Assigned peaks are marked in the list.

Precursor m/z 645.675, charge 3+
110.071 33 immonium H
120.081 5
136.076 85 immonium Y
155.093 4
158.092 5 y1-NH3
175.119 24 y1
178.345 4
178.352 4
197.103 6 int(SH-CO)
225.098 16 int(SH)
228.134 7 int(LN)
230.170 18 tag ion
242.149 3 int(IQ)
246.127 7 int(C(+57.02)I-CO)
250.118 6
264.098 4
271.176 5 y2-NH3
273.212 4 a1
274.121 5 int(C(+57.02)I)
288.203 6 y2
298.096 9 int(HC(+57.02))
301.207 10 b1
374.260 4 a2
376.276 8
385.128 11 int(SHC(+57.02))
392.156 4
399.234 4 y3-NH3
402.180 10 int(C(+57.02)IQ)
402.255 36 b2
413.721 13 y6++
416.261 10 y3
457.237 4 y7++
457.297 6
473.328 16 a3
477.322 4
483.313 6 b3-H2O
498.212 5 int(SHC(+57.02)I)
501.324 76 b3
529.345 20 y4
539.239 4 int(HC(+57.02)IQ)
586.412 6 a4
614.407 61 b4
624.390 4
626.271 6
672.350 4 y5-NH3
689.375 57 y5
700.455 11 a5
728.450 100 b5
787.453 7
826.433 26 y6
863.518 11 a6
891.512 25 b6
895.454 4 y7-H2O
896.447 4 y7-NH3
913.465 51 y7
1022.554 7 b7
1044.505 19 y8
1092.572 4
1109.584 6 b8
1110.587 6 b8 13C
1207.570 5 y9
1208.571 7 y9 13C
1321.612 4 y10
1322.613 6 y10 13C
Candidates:
1. (+229.16)-ATVLNYMSHC(+57.02)IQIR | 99%
Formula: C81[13C]4H140N23[15N]O23S2
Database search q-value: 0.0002
Organism: Mus musculus
Neutral mass: 1934.003 Da
Residues the ladder does not order: none

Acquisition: Organisms in this study: Homo sapiens and Mus musculus. Sample details: material: patient-derived xenograft tumor; clinical group: ER-positive breast cancer; fraction: 05. The digest was prepared with trypsin. Tandem mass spectra were obtained on LTQ Orbitrap by means of HCD fragmentation.